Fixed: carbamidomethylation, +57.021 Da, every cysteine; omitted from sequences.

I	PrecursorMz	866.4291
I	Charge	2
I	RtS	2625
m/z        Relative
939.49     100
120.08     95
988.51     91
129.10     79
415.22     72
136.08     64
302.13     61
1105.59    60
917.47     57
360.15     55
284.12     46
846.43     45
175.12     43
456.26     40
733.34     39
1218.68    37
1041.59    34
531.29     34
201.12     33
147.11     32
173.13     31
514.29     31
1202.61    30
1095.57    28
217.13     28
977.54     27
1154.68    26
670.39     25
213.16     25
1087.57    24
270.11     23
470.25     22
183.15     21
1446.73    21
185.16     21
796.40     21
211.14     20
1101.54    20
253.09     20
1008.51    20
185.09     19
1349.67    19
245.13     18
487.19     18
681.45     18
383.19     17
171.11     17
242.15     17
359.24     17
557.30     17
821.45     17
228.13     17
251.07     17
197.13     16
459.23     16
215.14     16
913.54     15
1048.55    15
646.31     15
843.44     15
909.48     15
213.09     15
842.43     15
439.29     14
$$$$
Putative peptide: GDLPFDVAALSDGDLAR
Posterior probability: 0.99
Alternative assignments: nothing close
Monoisotopic mass: 1730.8475 Da
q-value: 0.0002
Precursor neutral mass: 1730.844 Da
Residues whose order the peaks leave open: G1-L3, G13-D14, L15-A16
Fragment annotation: 175.12 y1 | 359.24 y3 | 531.29 y5 | 646.31 y6 | 733.34 y7 | 846.43 y8 | 917.47 y9 | 988.51 y10 | 1087.57 y11 | 1202.61 y12 | 1349.67 y13 | 1446.73 y14 | 383.19 b4 | 456.26 y4-H2O | 242.15 internal-VAA | 360.15 internal-PFD | 459.23 internal-PFDV | 120.08 immonium F

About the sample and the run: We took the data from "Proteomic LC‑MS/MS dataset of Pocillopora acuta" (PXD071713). Source organism: Pocillopora acuta. The study asks which coral proteins change at the onset of metamorphosis, from swimming planula to the metamorphosis-committed settler (stage 4). Pools of larvae from distinct brooding Pocillopora acuta parent colonies were sampled at both stages to consider maternal carry-over effects. Recorded for this sample: material: whole larvae (pool of 10); time: planula larva. The protease used was trypsin. Mass spectrometer Q Exactive HF, fragmentation HCD.